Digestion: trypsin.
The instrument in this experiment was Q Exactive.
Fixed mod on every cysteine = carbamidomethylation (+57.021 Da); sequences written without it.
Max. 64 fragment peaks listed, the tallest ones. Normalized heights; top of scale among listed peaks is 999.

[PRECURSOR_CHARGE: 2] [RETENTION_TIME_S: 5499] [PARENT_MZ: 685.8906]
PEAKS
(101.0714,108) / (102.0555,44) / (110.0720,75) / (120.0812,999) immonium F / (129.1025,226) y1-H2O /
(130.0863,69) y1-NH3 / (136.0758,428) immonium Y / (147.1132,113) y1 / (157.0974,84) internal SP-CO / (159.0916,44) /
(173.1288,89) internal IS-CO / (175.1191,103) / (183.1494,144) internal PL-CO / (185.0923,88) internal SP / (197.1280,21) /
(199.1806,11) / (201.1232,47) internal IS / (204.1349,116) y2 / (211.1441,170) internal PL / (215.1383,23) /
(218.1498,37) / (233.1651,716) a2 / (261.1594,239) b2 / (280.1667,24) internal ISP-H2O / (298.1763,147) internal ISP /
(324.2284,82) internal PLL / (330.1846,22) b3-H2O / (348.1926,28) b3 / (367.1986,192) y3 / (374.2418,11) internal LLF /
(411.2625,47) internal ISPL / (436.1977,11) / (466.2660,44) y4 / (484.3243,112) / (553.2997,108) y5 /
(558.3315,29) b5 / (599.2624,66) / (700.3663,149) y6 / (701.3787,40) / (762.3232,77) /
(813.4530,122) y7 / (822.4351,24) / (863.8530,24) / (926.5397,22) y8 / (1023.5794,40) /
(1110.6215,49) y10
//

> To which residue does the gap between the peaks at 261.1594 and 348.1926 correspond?
The spacing comes out at 87.0332. That corresponds to serine (S), residue mass 87.0320.

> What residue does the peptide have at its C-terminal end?
Lysine (K)

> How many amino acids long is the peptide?
Its length is 12 residues.

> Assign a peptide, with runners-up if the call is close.
FISPLLFSVYGK 99%

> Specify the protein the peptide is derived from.
TLC domain-containing protein (C24_LOCUS17517, A0A5S9XQY6), residues 37 to 48; it is shared, with other genes numbering 4.